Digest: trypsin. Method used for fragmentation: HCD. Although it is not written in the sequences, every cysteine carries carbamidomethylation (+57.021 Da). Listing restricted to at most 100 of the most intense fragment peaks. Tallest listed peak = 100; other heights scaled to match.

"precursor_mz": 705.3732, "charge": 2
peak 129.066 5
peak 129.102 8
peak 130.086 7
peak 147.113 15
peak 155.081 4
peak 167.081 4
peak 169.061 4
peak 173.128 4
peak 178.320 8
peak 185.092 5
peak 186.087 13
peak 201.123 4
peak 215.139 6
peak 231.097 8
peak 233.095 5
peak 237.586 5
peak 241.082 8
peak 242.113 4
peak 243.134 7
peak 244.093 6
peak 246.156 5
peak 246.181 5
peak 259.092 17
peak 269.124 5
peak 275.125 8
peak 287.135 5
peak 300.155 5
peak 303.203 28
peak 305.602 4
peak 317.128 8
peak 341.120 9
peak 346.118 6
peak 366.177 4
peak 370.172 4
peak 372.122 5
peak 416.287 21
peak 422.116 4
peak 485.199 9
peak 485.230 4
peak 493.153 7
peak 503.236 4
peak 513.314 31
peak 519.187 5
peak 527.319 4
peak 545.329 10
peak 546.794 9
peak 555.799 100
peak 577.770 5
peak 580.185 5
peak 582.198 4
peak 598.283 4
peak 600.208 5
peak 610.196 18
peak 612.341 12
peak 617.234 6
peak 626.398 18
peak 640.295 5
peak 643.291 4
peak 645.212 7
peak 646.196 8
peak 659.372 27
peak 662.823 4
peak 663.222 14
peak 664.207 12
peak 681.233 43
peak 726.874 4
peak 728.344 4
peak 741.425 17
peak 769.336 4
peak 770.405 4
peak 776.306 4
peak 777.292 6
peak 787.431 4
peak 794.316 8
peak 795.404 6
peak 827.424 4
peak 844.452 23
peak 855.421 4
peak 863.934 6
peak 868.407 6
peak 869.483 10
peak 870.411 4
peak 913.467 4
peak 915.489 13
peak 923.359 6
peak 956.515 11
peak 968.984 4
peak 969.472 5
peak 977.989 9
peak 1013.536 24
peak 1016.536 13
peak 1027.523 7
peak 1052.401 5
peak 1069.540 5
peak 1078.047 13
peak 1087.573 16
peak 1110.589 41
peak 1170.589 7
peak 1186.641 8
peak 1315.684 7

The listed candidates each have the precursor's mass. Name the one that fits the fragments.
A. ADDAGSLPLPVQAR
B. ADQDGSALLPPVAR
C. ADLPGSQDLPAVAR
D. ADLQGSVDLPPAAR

C, which is ADLPGSQDLPAVAR. Matching the b and y ions to the spectrum gives 2 for A, 2 for B, 11 for C and 6 for D.

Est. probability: 99%
Matched peaks: 555.799 y11^2 | 1110.589 y11 | 513.314 y5 | 1013.536 y10 | 626.398 y6 | 741.425 y7 | 612.341 y12^2 | 956.515 y9 | 869.483 y8 | 485.199 int PGSQD | 546.794 y11-18^2 | 246.156 y2 | 300.155 b3 | 169.061 b2-18 | 370.172 int PGSQ | 242.113 int PGS | 598.283 int PGSQDL